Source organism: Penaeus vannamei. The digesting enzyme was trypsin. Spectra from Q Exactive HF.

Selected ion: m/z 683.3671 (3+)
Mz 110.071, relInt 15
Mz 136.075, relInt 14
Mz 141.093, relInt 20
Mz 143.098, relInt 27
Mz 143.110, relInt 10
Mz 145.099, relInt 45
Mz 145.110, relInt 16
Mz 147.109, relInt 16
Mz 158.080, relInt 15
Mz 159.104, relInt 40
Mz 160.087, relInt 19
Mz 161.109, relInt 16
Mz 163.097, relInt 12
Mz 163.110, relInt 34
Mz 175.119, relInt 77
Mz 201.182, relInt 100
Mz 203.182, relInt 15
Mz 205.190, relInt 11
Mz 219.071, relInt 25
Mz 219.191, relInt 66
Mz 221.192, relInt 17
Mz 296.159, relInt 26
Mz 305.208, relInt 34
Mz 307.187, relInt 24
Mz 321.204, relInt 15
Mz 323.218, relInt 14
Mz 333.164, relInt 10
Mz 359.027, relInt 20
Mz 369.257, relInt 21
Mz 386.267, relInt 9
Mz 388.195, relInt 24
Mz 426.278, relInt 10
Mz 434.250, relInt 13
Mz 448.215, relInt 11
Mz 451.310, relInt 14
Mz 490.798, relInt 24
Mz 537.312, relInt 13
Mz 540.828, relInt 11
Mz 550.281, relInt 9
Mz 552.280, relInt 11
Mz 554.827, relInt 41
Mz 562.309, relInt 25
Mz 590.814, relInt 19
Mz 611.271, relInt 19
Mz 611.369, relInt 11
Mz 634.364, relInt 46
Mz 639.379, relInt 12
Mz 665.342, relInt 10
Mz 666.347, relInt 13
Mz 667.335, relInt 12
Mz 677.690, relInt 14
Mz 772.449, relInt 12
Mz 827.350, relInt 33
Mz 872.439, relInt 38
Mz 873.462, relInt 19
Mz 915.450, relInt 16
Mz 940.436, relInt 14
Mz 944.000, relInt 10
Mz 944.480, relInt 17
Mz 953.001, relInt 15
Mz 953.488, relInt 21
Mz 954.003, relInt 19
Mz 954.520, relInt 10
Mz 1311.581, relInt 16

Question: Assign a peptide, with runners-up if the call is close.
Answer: [iTRAQ8plex]-K[iTRAQ8plex]GGEQISEYTGDR
Confidence in the match: confident
Other contenders: none

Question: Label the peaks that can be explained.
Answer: 136.075 imm. Y, 175.119 y1, 305.208 cleaved tag, 369.257 b1++, 426.278 b3++, 448.215 y4, 490.798 b4++, 554.827 b5++, 611.271 y5, 611.369 b6++, 677.690 p-NH3+++, 827.350 y7, 940.436 y8, 1311.581 y12

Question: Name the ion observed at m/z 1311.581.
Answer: Assignment for m/z 1311.581: y12, i.e. the last 12 residues (GGEQISEYTGDR), charge 1+.